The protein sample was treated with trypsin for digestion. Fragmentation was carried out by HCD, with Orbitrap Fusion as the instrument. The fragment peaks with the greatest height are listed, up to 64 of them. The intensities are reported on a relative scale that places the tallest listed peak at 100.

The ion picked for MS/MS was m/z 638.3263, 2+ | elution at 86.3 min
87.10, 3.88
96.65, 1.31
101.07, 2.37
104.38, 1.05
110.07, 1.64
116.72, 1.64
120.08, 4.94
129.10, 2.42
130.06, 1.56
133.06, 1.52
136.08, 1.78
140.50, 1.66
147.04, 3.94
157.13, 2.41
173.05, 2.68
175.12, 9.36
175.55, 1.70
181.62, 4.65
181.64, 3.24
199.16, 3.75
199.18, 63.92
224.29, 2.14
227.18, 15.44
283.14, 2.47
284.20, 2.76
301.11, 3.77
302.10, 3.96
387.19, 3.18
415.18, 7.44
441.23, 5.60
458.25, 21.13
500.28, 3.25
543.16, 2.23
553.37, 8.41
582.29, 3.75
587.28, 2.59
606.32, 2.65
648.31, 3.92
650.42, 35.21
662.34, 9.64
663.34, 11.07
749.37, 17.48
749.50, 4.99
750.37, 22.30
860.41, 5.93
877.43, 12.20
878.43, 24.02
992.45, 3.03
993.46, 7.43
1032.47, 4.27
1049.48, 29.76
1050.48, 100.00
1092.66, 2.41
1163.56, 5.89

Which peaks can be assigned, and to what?
y1 175.12 | y3 458.25 | y5 662.34 | y6 749.37 | y7 877.43 | y8 992.45 | y9 1049.48 | b2 227.18 | b3 284.20 | y3-NH3 441.23 | y7-NH3 860.41 | a2 199.18 | internal GD 173.05 | internal GDQ 301.11 | imm(Q) 101.07 | imm(F) 120.08

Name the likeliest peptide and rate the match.
LIGDQSGFPWR, probability 0.99

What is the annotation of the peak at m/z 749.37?
The ion y6 gives the peak at m/z 749.37; it corresponds to the last 6 residues (SGFPWR), charge 1+.

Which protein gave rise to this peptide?
NAD(P)H-quinone oxidoreductase subunit H, chloroplastic (ndhH, P56753), residues 341 to 351.

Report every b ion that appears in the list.
b2 and b3.